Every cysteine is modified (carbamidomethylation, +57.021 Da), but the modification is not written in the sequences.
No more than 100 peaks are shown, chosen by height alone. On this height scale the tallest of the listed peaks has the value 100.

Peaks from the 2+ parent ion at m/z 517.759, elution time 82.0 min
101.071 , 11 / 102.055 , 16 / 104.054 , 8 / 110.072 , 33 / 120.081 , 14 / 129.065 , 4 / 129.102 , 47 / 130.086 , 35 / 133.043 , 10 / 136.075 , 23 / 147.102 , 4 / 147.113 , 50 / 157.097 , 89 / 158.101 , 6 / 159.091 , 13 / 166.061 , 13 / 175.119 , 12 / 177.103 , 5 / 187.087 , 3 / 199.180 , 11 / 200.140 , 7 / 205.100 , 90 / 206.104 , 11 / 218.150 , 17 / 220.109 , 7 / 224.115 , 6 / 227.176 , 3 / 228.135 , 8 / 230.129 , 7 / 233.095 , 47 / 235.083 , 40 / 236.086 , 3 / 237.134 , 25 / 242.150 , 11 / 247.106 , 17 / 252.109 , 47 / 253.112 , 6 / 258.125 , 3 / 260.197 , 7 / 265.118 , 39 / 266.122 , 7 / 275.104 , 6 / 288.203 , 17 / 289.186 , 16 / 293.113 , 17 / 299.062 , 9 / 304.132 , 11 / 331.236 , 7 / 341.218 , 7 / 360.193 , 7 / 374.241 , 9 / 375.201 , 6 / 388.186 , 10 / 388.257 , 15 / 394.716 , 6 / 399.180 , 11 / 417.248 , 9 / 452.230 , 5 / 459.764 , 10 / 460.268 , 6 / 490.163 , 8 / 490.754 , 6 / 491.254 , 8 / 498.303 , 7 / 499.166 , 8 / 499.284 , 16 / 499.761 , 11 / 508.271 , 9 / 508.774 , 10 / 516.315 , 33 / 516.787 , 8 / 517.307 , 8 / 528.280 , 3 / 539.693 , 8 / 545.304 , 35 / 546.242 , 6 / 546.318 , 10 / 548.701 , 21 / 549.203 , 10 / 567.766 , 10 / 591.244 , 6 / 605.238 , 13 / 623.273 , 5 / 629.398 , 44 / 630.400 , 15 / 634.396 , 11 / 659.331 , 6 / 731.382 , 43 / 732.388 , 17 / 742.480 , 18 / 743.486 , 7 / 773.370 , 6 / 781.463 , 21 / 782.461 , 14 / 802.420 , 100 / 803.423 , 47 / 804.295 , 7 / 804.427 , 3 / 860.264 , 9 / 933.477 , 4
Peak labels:
101.071	imm Q
102.055	imm E
104.054	imm M
159.091	imm W
175.119	y1
205.100	a2
206.104	a2 isotope
233.095	b2
288.203	y2
304.132	b3
417.248	y3
528.280	y4-NH3
545.304	y4
731.382	y5
732.388	y5 isotope
802.420	y6
803.423	y6 isotope
804.427	y6 2nd isotope
Call: TMAWQEIR (confident)
Modifications: none | Calculated monoisotopic mass: 1033.5015 Da | Matched intensity: 30% | Backbone bonds with an ion: 6 of 7 | Observed mass: 1033.503 Da

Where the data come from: The sample was sourced from Macaca mulatta. Sample conditions: material: cerebrospinal fluid. Peptides were produced with trypsin as the protease. The instrument was Q Exactive, and the fragmentation method was HCD.